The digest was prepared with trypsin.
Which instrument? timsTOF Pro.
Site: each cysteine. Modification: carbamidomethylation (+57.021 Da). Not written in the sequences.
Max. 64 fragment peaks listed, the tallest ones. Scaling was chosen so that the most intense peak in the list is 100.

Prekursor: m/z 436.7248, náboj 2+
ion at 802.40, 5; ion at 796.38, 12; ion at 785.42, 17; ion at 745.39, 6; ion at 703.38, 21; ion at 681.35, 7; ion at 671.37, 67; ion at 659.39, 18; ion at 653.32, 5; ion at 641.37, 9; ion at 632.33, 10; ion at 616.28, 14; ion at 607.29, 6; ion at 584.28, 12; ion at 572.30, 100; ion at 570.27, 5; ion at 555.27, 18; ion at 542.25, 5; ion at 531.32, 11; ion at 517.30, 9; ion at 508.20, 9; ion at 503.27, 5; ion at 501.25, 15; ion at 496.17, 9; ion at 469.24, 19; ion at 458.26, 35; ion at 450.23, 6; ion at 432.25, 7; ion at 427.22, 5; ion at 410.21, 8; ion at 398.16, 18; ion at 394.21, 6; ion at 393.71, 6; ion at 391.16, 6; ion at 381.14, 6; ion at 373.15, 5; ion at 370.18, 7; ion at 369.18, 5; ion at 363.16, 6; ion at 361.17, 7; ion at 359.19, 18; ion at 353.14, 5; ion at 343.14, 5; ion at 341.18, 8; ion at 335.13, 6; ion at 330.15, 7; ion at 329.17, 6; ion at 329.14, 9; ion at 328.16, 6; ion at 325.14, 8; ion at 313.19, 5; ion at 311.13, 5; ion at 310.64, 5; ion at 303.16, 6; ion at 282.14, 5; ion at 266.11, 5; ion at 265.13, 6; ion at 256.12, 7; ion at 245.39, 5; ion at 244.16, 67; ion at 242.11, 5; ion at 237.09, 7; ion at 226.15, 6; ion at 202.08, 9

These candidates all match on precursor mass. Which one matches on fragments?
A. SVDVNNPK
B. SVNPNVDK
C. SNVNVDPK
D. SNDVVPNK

SNVNVDPK, choice C. Looking at matched b and y ions, we get 2 for A, 2 for B, 6 for C and 2 for D.

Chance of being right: 99%
Labelled peaks: y(2) at 244.16; y(3) at 359.19; y(4) at 458.26; y(5) at 572.30; y(6) at 671.37; y(7) at 785.42; y(2)-H2O at 226.15; y(3)-H2O at 341.18; y(5)-NH3 at 555.27; b(4)-NH3 at 398.16; internal VNV at 313.19